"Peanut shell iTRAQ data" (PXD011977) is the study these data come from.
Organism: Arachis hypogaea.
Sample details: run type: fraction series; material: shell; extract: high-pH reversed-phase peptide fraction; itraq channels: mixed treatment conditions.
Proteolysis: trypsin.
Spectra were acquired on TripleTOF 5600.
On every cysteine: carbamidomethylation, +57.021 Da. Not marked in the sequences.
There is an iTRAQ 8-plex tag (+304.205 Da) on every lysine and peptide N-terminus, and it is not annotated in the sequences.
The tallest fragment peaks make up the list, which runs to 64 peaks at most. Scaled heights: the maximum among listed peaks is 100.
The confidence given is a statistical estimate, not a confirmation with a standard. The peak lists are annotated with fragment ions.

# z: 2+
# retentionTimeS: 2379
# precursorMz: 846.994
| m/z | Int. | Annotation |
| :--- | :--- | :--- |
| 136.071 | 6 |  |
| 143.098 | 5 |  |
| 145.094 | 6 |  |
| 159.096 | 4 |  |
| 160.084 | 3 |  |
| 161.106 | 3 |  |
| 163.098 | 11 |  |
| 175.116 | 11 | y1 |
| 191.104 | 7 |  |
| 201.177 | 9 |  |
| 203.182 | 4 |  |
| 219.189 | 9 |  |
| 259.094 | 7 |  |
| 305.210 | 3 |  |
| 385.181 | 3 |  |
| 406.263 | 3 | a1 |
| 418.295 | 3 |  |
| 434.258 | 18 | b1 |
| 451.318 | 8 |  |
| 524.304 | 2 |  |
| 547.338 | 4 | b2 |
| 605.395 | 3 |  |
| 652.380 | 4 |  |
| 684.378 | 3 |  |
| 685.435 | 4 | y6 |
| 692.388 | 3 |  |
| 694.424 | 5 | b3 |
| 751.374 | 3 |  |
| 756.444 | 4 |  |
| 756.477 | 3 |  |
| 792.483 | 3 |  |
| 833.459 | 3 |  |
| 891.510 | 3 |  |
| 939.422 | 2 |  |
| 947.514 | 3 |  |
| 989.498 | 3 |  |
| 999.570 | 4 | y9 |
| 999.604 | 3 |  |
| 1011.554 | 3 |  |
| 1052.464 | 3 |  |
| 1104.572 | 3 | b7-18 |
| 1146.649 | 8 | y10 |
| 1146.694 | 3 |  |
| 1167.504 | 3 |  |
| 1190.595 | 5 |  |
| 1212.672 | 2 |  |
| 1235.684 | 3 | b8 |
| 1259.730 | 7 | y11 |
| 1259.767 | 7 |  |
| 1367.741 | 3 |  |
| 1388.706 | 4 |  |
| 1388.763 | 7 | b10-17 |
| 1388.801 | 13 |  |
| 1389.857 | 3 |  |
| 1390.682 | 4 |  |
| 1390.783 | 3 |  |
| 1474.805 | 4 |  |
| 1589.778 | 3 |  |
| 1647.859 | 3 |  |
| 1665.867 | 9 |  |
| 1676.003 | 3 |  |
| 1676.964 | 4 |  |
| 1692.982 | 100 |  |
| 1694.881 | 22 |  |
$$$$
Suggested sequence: ELFANENILGLR
Estimated probability: 0.90
PTMs: only the fixed ones
Elemental formula: C69[13C]7H125N20[15N]O22
Monoisotopic mass: 1691.9513 Da
Explained intensity: 18%
Backbone bonds with an ion: 6 of 11
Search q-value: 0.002
Measured neutral mass: 1691.973 Da
Residues whose order the peaks leave open: A4-E6, N7-I8, L9-L11